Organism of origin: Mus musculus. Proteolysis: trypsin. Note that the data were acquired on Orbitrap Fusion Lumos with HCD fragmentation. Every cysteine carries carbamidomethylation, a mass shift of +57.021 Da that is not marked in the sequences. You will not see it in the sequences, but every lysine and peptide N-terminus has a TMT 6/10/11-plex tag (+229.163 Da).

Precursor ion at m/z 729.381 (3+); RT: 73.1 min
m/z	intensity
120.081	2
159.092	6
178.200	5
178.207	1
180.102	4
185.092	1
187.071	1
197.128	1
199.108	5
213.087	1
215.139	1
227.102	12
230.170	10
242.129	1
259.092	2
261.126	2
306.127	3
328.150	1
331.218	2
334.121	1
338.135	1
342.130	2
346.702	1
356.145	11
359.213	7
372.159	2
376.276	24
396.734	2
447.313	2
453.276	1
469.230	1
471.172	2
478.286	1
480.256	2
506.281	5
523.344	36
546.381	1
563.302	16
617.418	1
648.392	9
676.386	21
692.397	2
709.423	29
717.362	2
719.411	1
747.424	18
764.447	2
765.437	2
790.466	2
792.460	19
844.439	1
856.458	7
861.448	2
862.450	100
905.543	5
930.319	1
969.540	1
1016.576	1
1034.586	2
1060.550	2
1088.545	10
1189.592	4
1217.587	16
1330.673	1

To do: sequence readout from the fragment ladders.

Precursor neutral mass is 2185.121 Da (m/z 729.381, charge state 3+).

In the y series, reading runs from the C-terminus and begins at water plus a proton (19.018):
y1 376.276: +357.258 = K(+229.16)
y2 523.344: +147.068 = F
y3 709.423: +186.079 = W
y4 856.458: +147.035 = M(+15.99)
y5 969.540: +113.082 = L/I
Subtracting the last y ion from MH+: 1216.59 = a gap of unknown composition

b ladder, starting at 1.007 for a proton, read from the N-terminus:
b1 359.213: +358.206 = E with the terminal +229.16
b2 506.281: +147.068 = F
b3 563.302: +57.021 = G
b4 676.386: +113.084 = L/I
b5 747.424: +71.038 = A
b6 862.450: +115.026 = D
b8 1088.545: +226.095 = a gap consistent with E + P
b9 1217.587: +129.042 = E
b10 1330.673: +113.086 = L/I

These steps get as far as EFGLAD<226.095>ELM[Oxidation]WFK, leaving the gaps open. Read L as L or I.

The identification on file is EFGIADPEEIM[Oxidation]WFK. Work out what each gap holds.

226.095 = PE (calculated 226.095)
Total: 2185.117 Da calculated, 2185.121 Da from the precursor.

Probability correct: 0.99
Labelled peaks: immonium F (120.081), immonium W (159.092), int(DP-CO) (185.092), int(AD) (187.071), int(PE-CO) (199.108), int(DP) (213.087), int(PE) (227.102), intact tag (230.170), int(EE) (259.092), int(IM[Oxidation]) (261.126), int(M[Oxidation]W-CO) (306.127), a1 (331.218), int(M[Oxidation]W) (334.121), int(PEE-H2O) (338.135), int(DPE) (342.130), y3-NH3(2+) (346.702), int(PEE) (356.145), b1 (359.213), y1 (376.276), int(PEEI) (469.230), int(DPEE) (471.172), a2 (478.286), b2 (506.281), y2 (523.344), b3 (563.302), a4 (648.392), b4 (676.386), y3-NH3 (692.397), y3 (709.423), b5 (747.424), y4-CH4SO (792.460), b6-H2O (844.439), y4 (856.458), b6 (862.450), y5-CH4SO (905.543), y5 (969.540), y6-CH4SO (1034.586), a8 (1060.550), b8 (1088.545), a9 (1189.592), b9 (1217.587), b10 (1330.673)